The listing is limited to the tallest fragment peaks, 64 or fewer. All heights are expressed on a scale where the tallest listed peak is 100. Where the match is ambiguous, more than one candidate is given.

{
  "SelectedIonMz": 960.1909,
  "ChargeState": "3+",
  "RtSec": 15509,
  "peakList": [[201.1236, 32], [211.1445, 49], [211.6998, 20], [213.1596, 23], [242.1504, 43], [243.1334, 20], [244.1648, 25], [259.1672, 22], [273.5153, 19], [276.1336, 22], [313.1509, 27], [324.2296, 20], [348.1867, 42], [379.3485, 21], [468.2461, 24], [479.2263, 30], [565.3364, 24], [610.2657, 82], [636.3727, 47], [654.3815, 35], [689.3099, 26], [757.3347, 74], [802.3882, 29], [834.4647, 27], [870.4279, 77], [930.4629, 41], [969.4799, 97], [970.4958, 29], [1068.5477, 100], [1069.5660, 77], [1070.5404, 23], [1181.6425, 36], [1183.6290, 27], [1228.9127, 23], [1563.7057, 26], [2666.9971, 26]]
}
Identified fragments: 348.1867 [y3], 479.2263 [y4], 610.2657 [y5], 757.3347 [y6], 870.4279 [y7], 969.4799 [y8], 1068.5477 [y9], 1181.6425 [y10], 654.3815 [b7], 313.1509 [b4-H2O], 636.3727 [b7-H2O], 211.1445 [PL internal], 213.1596 [LV internal], 242.1504 [LQ internal], 324.2296 [PLL internal], 689.3099 [PEVEAY internal]
Suggested sequence: AASTPLLPEVEAYLQLLVVIFMMNSK with an M+1 precursor
P(correct): 90%
Close rivals: none
Protein match: 26S proteasome non-ATPase regulatory subunit 3 (PSMD3, O43242) | Position in protein: 154-179 | Precursor neutral mass: 2877.551 Da (M+1 peak)

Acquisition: Sampled organism(s): Homo sapiens. The sample: material: cell line; strain: JHOS2. Peptides were generated by digestion with trypsin. Fragmentation mode: HCD.